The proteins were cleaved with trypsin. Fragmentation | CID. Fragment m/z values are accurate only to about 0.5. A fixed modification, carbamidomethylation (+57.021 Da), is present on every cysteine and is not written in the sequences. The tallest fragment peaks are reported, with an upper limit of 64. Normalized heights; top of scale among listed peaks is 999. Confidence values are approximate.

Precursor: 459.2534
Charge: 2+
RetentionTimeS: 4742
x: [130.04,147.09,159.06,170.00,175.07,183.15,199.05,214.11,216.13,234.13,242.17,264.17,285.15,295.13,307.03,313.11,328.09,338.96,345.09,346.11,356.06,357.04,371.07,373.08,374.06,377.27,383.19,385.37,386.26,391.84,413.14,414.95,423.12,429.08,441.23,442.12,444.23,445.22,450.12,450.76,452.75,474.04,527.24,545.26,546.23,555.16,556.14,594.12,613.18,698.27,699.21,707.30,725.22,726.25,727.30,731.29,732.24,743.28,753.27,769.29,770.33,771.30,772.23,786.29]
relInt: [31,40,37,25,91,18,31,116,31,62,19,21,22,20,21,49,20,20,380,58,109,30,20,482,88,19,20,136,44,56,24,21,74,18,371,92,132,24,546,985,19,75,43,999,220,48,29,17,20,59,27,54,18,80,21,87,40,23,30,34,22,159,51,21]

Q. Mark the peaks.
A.
y1	175.07
y4	444.23
y5	545.26
y6	731.29
b2	373.08
b3	474.04
b6	743.28
y5-H2O	527.24
b2-NH3	356.06
b4-H2O	555.16
b6-NH3	726.25
a2 or y3	345.09
precursor-H2O^2+	450.12
b2-NH3 isotope	357.04
b2 isotope	374.06
y4 isotope	445.22
y5 isotope	546.23
b6-NH3 isotope	727.30
y6 isotope	732.24

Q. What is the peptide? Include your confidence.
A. WWTVGIR, very high

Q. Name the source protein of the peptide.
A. Maltoporin (lamB, Q8X5W7), residues 330 to 336.

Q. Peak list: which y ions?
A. y1, y4, y5 and y6.

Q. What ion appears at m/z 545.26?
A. The m/z 545.26 peak is y5, meaning the last 5 residues (TVGIR), charge 1+.